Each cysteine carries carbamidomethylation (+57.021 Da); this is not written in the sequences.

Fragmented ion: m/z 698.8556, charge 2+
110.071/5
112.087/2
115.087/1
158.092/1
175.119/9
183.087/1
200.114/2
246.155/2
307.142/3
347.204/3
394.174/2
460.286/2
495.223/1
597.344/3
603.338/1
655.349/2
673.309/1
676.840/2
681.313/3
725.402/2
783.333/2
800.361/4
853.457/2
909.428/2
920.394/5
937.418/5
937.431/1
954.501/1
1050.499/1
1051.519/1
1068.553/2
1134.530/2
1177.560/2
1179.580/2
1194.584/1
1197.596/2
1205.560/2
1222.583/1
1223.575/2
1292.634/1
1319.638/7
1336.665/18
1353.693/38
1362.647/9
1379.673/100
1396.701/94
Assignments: y(1) +R = 175.119, y(2) +A = 246.155, y(3) +T = 347.204, y(4) +I = 460.286, y(5) +H = 597.344, y(6) +Q = 725.402, y(7) +Q = 853.457, y(8) +T = 954.501, y(9) +N = 1068.553, y(10) +E = 1197.596, b(1) +[Carbamyl]-R = 200.114, b(6) = 800.361, b(7) +H = 937.418, b(8) +I = 1050.499, b(10) +TA = 1222.583, y(1)-NH3 = 158.092, y(9)-NH3 = 1051.519, y(10)-H2O = 1179.580, b(6)-NH3 = 783.333, b(7)-NH3 = 920.394, b(9)-NH3 = 1134.530, b(10)-NH3 = 1205.560, a(7) = 909.428, parent = 1396.701, immonium H = 110.071, immonium R-NH3 = 112.087
Leading candidate: [Carbamyl]-RENTQQHITAR, 85%
Taxon: Homo sapiens
Precursor neutral mass: 1395.697 Da
Order not shown by the fragments: none

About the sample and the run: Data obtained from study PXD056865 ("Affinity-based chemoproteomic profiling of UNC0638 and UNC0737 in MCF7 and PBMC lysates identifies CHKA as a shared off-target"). The sample comes from Homo sapiens. Cleavage enzyme: trypsin. Note that the instrument was Q Exactive. Where isotope peaks gave a fragment's charge, it was converted to its singly charged m/z.